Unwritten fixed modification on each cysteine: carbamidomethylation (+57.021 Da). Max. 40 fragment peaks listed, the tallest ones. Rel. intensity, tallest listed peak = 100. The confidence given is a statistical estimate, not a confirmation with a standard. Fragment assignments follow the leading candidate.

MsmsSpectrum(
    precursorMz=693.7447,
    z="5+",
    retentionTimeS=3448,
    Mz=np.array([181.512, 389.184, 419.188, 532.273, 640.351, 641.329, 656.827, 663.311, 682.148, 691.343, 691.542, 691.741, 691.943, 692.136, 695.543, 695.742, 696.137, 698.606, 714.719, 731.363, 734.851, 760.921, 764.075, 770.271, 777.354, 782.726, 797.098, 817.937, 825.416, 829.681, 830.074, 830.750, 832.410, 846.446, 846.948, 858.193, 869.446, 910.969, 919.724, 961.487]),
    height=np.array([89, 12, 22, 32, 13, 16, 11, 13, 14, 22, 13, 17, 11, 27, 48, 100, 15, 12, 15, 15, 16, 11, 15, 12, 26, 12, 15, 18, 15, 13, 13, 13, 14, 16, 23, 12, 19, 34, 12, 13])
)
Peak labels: 389.18 is y6^2 | 419.19 is y3 | 532.27 is y4 | 663.31 is y5 | 777.35 is y6 | 961.49 is y8
Assignment: ATLADHEQM[+15.9949]LGGKDPLMVHTLTQLANMLEDR - less likely, 35%; or ATLADHEQMLGGKDPLM[+15.9949]VHTLTQLANMLEDR - less likely, 20%; or anything else - about even, 45%
The doubt is over which residue is modified.
Observed mass: 3463.687 Da

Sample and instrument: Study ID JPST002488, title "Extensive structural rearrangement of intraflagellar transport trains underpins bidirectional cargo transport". The biological source of the sample is Chlamydomonas reinhardtii. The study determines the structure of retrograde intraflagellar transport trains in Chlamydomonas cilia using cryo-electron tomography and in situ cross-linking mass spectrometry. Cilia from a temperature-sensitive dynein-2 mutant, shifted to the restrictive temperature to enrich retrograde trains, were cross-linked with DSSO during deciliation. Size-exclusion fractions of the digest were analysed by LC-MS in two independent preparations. Conditions of this sample: strain: CC-4422 (dhc1b-3, mt+); genotype: dhc1b-3 temperature-sensitive dynein-2 heavy chain mutant; material: cilia; treatment: 34 °C for 10 hours, in situ DSSO cross-linking; medium: Tris-acetate-phosphate (TAP); extract: DSSO cross-linked peptides, size exclusion chromatography fraction; fraction: SEC A4. The enzyme used for digestion was trypsin. The instrument used was Orbitrap Eclipse.